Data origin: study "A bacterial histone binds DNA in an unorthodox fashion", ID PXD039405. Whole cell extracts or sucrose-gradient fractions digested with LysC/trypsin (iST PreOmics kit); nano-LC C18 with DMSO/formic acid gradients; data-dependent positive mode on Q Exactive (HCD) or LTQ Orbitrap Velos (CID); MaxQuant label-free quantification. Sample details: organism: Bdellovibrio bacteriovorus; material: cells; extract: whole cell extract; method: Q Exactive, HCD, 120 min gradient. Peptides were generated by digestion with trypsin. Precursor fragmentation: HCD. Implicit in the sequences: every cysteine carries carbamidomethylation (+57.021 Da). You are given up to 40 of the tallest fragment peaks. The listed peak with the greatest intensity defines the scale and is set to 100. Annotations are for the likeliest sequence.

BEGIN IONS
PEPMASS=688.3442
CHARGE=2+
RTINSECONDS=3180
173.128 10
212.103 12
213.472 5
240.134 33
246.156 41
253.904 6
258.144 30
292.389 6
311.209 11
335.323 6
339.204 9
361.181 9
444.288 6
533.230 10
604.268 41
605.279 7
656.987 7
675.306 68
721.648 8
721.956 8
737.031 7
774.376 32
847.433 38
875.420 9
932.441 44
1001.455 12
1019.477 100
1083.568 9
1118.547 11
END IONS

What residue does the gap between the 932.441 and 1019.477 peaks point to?
The gap amounts to 87.036; the matching residue is serine (S) at residue mass 87.032.

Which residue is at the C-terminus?
It is arginine (R).

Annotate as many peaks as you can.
{"y2": 246.156, "y3": 361.181, "y5": 533.230, "y6": 604.268, "y7": 675.306, "y8": 774.376, "y9": 875.420, "y10": 932.441, "y11": 1019.477, "y12": 1118.547, "b3": 258.144, "y11-H2O": 1001.455, "b3-H2O": 240.134, "b4-H2O": 339.204}

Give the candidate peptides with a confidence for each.
VGTVSGTVAAGDDAR
Conf.: 0.99
Runners-up: none in contention

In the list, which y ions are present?
y2, y3, y5, y6, y7, y8, y9, y10, y11 and y12.

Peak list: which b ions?
b3.

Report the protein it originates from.
Peptidase S74 domain-containing protein (B9G79_06460, A0A1Z3N6Z1, Bdellovibrio bacteriovorus), residues 227 to 241.